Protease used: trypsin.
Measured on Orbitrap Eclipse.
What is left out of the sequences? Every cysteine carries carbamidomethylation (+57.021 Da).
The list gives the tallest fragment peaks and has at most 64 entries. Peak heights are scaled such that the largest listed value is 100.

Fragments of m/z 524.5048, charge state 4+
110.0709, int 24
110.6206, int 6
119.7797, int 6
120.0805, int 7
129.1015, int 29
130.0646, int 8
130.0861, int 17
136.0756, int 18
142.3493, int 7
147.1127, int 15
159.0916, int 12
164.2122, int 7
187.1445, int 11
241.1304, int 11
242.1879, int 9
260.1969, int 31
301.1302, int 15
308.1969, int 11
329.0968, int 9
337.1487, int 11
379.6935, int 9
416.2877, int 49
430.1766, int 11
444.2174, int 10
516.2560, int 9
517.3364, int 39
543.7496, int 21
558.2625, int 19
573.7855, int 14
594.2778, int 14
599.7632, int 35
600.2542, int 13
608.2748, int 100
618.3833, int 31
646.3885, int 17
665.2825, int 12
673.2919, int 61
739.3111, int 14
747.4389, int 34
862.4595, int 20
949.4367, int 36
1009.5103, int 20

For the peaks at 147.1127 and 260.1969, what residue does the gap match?
Difference 113.0842, in line with leucine or isoleucine (L/I) (residue mass 113.0841).

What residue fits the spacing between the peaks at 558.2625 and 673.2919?
The gap comes to 115.0294. The residue that fits is aspartate (D), residue mass 115.0269.

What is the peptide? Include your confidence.
TREGNDLYHEMMTTGVIK [high]

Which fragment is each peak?
ion	m/z
imm H	110.0709
y1-H2O	129.1015
y1-NH3	130.0861
imm Y	136.0756
y1	147.1127
b2-NH3	241.1304
y2-H2O	242.1879
y2	260.1969
internal YH	301.1302
b6^2	337.1487
y4	416.2877
b4	444.2174
y5	517.3364
b9^2	543.7496
b5	558.2625
y10^2	573.7855
b10-NH3^2	599.7632
b10^2	608.2748
y6	618.3833
b11-NH3^2	665.2825
b6	673.2919
b12^2	739.3111
y8-H2O	862.4595
b8	949.4367
y9	1009.5103